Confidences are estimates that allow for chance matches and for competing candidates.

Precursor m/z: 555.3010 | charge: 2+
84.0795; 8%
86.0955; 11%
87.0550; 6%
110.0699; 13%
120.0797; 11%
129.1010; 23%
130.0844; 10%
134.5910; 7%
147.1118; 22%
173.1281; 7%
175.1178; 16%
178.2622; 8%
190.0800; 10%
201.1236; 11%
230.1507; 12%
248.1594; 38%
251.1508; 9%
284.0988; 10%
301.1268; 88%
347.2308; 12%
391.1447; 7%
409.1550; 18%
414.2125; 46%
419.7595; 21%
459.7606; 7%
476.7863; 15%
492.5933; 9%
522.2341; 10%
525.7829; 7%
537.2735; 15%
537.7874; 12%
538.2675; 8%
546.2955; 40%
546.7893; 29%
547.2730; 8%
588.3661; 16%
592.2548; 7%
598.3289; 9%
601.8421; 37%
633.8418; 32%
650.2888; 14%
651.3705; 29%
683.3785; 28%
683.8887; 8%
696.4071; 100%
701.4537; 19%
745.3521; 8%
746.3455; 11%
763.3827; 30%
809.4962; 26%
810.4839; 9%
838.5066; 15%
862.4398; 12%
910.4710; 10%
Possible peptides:
* [+42.0106]-DNHIQIVTK (likely)
Interpreted peaks:
ion	m/z
imm(K-NH3)	84.0795
imm(L/I)	86.0955
imm(N)	87.0550
imm(H)	110.0699
y1-H2O	129.1010
y1-NH3	130.0844
y1	147.1118
y2-H2O	230.1507
y2	248.1594
y3	347.2308
y7++	419.7595
y8++	476.7863
b4	522.2341
parent-H2O++	546.2955
parent-NH3++	546.7893
y5	588.3661
b5	650.2888
y6	701.4537
b6-H2O	745.3521
b6-NH3	746.3455
b6	763.3827
y7	838.5066
b7	862.4398

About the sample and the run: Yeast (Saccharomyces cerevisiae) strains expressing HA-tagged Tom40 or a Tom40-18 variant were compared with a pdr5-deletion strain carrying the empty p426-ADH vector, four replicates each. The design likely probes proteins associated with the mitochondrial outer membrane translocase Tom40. Conditions of this sample: organism: Saccharomyces cerevisiae. Digestion protease: trypsin. Fragmentation: HCD.